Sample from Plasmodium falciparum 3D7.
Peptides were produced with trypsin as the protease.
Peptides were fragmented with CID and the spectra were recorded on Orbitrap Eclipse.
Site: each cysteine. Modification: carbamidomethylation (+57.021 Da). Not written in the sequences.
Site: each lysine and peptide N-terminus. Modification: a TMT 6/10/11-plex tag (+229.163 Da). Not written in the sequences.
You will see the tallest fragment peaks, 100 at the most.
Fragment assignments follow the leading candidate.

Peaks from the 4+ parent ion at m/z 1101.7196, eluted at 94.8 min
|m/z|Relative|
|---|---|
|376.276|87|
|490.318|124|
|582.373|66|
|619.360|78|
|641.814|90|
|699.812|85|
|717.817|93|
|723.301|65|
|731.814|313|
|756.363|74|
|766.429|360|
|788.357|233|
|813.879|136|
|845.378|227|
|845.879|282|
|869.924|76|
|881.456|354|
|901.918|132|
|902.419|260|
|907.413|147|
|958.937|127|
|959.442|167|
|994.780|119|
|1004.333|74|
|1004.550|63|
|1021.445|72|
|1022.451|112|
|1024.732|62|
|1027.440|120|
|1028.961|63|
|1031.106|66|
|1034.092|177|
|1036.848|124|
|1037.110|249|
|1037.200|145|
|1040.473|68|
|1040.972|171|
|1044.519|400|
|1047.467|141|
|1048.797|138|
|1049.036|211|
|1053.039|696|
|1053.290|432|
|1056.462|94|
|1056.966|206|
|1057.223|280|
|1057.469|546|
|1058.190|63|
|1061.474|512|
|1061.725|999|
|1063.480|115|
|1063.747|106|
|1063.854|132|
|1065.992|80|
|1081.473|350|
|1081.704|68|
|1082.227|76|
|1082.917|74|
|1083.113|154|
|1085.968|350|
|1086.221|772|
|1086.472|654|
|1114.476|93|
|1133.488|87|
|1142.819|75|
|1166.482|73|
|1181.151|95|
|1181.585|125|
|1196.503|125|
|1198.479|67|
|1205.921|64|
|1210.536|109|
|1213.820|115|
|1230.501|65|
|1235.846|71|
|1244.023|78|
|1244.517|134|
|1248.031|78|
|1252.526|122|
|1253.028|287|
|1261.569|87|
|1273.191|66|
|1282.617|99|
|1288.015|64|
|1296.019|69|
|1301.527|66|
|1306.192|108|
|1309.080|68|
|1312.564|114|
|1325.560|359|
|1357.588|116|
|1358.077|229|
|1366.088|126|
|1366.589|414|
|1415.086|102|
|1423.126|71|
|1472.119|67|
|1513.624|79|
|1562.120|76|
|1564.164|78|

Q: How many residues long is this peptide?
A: Length: 31 residues.

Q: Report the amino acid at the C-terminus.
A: Lysine, i.e. K.

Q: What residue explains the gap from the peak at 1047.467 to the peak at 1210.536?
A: The gap is 163.069, which matches tyrosine (Y), residue mass 163.063.

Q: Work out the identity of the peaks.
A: y1 376.28; y2 490.32; y3 619.36; y8²⁺ 641.81; b10-NH3²⁺ 723.30; b10²⁺ 731.81; y4 766.43; b11²⁺ 788.36; b12²⁺ 845.38; b12²⁺ M+1 845.88; y5 881.46; b13²⁺ 901.92; b13²⁺ M+1 902.42; y12²⁺ 907.41; b14²⁺ 958.94; b14²⁺ M+1 959.44; b15²⁺ 1040.47; y6 1044.52; b7 1047.47; y15-H3PO4²⁺ 1056.46; y15-H3PO4²⁺ M+1 1056.97; y7 1181.59; b8 1210.54; y18-H3PO4²⁺ 1252.53; y18-H3PO4²⁺ M+1 1253.03; b9-CH4SO 1261.57; y8 1282.62; b19²⁺ 1296.02; y18²⁺ 1301.53; y19-H3PO4²⁺ 1309.08; b9 1325.56; y20-H3PO4²⁺ 1366.09; y20²⁺ 1415.09

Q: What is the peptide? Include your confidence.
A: QM[Oxidation]NNANEYDHININYDS[Phospho]NDECLETHYDFENK, probability 95%

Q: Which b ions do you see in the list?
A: b7, b8, b9, b10, b11, b12, b13, b14, b15 and b19.